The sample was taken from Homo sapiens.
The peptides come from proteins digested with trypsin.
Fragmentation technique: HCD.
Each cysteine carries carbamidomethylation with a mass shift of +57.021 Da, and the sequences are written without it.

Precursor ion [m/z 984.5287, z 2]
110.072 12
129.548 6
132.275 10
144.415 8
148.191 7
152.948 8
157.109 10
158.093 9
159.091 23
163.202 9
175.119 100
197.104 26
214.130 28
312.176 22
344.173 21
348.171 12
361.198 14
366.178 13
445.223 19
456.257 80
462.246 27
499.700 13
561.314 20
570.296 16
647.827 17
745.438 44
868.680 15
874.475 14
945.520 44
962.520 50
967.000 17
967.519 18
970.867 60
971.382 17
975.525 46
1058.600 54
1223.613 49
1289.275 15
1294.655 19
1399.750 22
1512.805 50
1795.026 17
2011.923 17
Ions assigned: 175.119 y1 +R, 361.198 y2 +W, 462.246 y3 +T, 561.314 y4 +V, 745.438 y6 +AI, 874.475 y7 +E, 945.520 y8 +A, 1058.600 y9 +L, 1512.805 y14, 214.130 b2 +GR, 456.257 b4 +LE, 570.296 b6 +GG, 1223.613 b12, 1294.655 b13 +A, 647.827 b13++, 157.109 y1-H2O, 158.093 y1-NH3, 344.173 y2-NH3, 445.223 y3-NH3, 197.104 b2-NH3, 975.525 precursor-H2O++, 159.091 W immonium
Peptide call: GRLEGGPGWLAEAIVTWR 99%
Mods: none; Elemental formula: C90H138N26O24; Theoretical neutral mass: 1967.0377 Da; Matched intensity: 66%; Source protein: Decapping and exoribonuclease protein (DXO, O77932); Protein's organism: Homo sapiens; Neutral mass: 1967.043 Da